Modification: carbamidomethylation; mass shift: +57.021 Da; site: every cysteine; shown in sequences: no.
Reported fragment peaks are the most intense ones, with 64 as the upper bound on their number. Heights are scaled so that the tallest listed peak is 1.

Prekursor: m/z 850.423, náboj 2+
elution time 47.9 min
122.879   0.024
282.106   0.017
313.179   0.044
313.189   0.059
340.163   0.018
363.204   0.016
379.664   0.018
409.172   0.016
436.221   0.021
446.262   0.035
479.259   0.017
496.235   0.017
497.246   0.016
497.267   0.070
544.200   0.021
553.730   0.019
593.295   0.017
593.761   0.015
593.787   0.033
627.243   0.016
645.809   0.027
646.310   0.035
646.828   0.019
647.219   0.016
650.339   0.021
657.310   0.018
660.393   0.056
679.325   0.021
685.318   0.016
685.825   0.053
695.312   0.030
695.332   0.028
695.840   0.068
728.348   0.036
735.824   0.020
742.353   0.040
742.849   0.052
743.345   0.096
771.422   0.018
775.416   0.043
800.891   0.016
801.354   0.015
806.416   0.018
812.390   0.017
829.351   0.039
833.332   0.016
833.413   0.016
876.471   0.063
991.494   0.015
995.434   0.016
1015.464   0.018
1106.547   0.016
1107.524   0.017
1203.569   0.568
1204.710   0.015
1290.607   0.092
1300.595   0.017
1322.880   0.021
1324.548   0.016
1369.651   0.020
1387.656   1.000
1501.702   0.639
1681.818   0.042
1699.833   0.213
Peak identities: 313.189 (b3), 446.262 (y4), 479.259 (b5-H2O), 497.267 (b5), 593.295 (y11-H2O++), 593.787 (y11-NH3++), 645.809 (y12++), 646.310 (y12++ M+1), 660.393 (y6), 685.318 (y13-H2O++), 685.825 (y13-NH3++), 742.353 (y14-H2O++), 742.849 (y14-NH3++), 775.416 (y7), 800.891 (y15++), 876.471 (y8), 991.494 (y9), 1203.569 (y11), 1290.607 (y12), 1369.651 (y13-H2O), 1387.656 (y13), 1501.702 (y14), 1699.833 (p)
Rank 1: VVNPSPDDTDTLAIDK (near certain)
PTMs: none
Elemental formula: C72H118N18O29
Monoisotopic mass: 1698.8312 Da
Explained intensity: 77%
Bonds covered: 10 of 15
Source protein: Catechol-O-methyltransferase domain containing 1 (LOC116061215, A0A8C9YL68)
Observed mass: 1698.831 Da
Order taken from the database: P6-D7, T11-L12, A13-K16

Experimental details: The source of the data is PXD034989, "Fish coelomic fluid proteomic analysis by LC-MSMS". Peptides were produced with trypsin as the protease. Source instrument: timsTOF Pro.